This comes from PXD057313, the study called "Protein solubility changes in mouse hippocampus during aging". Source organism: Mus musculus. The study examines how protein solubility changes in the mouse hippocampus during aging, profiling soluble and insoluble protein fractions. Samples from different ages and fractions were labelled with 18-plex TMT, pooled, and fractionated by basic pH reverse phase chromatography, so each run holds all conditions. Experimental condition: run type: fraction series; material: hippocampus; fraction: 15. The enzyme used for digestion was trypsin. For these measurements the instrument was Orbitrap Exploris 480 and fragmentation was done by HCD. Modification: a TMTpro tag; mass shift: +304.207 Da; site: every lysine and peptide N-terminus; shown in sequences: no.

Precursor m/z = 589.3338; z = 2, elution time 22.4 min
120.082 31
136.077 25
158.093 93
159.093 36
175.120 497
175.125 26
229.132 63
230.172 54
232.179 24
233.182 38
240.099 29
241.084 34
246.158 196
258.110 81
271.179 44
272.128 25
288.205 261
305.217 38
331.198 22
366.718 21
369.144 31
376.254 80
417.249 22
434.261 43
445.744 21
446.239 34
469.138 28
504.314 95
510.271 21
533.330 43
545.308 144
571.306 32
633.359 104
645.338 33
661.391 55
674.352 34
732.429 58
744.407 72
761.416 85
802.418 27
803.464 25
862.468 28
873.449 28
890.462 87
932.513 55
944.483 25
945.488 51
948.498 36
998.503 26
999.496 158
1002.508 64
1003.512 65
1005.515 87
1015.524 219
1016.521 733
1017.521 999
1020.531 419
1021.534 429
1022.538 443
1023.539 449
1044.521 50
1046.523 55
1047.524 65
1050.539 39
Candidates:
1. AQEQELR: 0.99
Precursor error: +9.1 ppm
Bond coverage: 6 of 6
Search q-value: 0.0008
Protein match: Ubiquitin carboxyl-terminal hydrolase 54 (Usp54, Q8BL06)
Residues: 694-700
Protein's organism: Mus musculus
Neutral mass: 1176.653 Da
Order not shown by the fragments: none
Annotated peaks:
120.082 31 n/a
136.077 25 n/a
158.093 93 y1-NH3
159.093 36 n/a
175.120 497 y1
175.125 26 n/a
229.132 63 n/a
230.172 54 n/a
232.179 24 n/a
233.182 38 n/a
240.099 29 n/a
241.084 34 n/a
246.158 196 n/a
258.110 81 n/a
271.179 44 y2-NH3
272.128 25 n/a
288.205 261 y2
305.217 38 tag ion
331.198 22 n/a
366.718 21 n/a
369.144 31 n/a
376.254 80 b1
417.249 22 y3
434.261 43 n/a
445.744 21 n/a
446.239 34 n/a
469.138 28 n/a
504.314 95 b2
510.271 21 n/a
533.330 43 n/a
545.308 144 y4
571.306 32 n/a
633.359 104 b3
645.338 33 n/a
661.391 55 n/a
674.352 34 y5
732.429 58 n/a
744.407 72 n/a
761.416 85 b4
802.418 27 y6
803.464 25 n/a
862.468 28 a5
873.449 28 n/a
890.462 87 b5
932.513 55 n/a
944.483 25 n/a
945.488 51 n/a
948.498 36 n/a
998.503 26 n/a
999.496 158 n/a
1002.508 64 n/a
1003.512 65 n/a
1005.515 87 n/a
1015.524 219 n/a
1016.521 733 n/a
1017.521 999 n/a
1020.531 419 n/a
1021.534 429 n/a
1022.538 443 n/a
1023.539 449 n/a
1044.521 50 n/a
1046.523 55 n/a
1047.524 65 n/a
1050.539 39 n/a